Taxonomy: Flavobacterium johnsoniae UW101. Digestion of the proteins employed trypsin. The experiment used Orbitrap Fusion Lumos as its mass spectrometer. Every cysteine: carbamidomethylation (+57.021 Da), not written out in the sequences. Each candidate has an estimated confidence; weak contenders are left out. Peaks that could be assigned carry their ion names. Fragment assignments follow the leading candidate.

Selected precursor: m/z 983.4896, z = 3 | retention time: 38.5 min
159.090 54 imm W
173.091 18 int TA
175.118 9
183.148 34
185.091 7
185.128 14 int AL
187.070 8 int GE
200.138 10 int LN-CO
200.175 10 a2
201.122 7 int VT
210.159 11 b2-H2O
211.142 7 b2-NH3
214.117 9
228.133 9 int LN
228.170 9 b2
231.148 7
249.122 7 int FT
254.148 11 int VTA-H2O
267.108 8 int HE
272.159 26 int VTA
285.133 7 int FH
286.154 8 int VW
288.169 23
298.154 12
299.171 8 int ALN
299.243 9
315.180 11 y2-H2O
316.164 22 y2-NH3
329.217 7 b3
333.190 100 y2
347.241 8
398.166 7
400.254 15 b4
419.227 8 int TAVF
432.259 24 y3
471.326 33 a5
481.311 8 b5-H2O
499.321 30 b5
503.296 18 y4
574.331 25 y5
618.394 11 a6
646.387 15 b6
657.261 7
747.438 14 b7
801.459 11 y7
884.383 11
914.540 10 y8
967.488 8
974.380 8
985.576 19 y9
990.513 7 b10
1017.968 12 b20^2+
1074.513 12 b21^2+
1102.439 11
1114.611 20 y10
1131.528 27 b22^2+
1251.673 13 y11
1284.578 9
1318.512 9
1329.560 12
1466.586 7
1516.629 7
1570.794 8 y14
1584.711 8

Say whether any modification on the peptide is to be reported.
No, none.

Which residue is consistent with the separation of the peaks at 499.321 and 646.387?
Here the gap is 147.066, a match for phenylalanine (F) with its residue mass of 147.068.

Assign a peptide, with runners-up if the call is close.
KVTAVFTGEGATSEGDFHEALNIAAVWK
Conf.: high